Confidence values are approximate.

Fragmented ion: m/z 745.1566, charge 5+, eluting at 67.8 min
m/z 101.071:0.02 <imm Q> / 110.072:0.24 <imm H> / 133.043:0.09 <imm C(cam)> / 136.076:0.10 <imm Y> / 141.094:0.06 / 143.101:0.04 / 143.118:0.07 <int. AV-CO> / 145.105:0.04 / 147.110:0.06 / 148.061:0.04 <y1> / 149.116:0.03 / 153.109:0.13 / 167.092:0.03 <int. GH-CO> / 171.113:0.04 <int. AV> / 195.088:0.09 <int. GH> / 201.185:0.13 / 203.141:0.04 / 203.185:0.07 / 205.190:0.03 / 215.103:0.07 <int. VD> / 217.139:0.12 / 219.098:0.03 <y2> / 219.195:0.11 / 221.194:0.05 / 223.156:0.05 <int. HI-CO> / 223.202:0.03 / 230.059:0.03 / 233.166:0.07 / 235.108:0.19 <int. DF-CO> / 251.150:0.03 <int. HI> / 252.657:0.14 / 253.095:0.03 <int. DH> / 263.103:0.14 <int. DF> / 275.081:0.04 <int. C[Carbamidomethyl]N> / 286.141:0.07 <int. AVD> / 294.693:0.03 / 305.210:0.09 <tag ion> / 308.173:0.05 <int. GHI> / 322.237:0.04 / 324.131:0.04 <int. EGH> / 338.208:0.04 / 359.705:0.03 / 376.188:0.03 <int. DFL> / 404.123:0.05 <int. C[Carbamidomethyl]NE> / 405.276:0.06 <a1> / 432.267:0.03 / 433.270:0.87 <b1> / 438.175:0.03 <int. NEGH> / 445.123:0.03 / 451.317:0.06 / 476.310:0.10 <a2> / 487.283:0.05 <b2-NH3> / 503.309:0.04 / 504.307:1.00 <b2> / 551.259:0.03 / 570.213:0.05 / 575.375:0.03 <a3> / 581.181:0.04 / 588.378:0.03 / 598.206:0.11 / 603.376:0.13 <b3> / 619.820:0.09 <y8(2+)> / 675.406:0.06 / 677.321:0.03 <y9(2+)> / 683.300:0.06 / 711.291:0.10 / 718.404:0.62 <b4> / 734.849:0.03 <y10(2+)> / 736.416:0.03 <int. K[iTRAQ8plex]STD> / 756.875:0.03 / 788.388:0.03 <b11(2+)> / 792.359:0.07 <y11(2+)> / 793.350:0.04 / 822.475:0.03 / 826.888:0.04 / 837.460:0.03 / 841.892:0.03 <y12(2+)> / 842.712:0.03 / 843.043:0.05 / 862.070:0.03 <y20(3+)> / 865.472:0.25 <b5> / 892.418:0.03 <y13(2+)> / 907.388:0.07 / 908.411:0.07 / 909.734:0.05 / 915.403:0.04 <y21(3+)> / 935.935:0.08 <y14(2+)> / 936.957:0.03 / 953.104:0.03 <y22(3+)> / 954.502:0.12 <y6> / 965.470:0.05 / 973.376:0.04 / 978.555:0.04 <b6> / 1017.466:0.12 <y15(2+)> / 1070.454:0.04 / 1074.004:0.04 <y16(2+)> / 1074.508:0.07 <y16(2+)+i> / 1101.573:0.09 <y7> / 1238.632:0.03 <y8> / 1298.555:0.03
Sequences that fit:
- [iTRAQ8plex]-QAVDFLC[Carbamidomethyl]NEGHIYSTVDDDHFK[iTRAQ8plex]STDAE (firm, 99%)
Elemental formula: C147[13C]14H241N41[15N]2O56S
Protein: Replication protein A 32 kDa subunit (Rpa2, Q63528)
Measured neutral mass: 3720.747 Da
Order taken from the database: N8-H11, K22-D25

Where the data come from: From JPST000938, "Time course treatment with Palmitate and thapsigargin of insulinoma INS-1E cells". Species sampled: Rattus rattus. The digesting enzyme was trypsin. Which instrument and fragmentation? LTQ Orbitrap Velos and HCD.